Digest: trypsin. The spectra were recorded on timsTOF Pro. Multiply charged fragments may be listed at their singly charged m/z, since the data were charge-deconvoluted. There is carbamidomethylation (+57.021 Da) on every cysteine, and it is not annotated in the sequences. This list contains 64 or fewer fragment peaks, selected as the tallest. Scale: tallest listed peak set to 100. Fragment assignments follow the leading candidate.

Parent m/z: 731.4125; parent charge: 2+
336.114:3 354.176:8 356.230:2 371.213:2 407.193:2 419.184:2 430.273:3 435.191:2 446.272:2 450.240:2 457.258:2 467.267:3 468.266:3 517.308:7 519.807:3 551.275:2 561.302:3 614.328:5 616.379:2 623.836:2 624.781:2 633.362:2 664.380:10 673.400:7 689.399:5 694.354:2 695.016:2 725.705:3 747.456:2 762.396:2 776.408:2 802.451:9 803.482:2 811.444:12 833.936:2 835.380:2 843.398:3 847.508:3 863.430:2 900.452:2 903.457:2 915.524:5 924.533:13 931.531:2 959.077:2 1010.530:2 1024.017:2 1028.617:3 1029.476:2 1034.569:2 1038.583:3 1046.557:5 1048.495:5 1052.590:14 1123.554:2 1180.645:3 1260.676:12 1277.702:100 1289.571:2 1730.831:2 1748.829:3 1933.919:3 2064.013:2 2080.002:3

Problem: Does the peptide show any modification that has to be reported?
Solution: No reportable modification.

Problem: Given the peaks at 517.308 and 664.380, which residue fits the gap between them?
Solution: Taking the difference yields 147.072, in agreement with phenylalanine (F), residue mass 147.068.

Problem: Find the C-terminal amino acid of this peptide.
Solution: Arginine, i.e. R.

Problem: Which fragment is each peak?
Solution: 430.27 (y4), 517.31 (y5), 664.38 (y6), 811.44 (y7), 924.53 (y8), 1052.59 (y9), 1180.65 (y10), 1277.70 (y11), 356.23 (y3-NH3), 1034.57 (y9-H2O), 1260.68 (y11-NH3), 633.36 (b6-H2O), 354.18 (internal-PQQ), 614.33 (internal-PQQLF)

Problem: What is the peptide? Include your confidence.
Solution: AIPQQLFFSGVVR
Match probability: 0.99

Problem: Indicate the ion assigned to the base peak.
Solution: The peak at m/z 1277.702 is assigned to y11, which represents the last 11 residues (PQQLFFSGVVR), charge 1+.

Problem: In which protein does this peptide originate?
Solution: Integrin alpha-7 (ITGA7, Q13683), residues 857 to 869.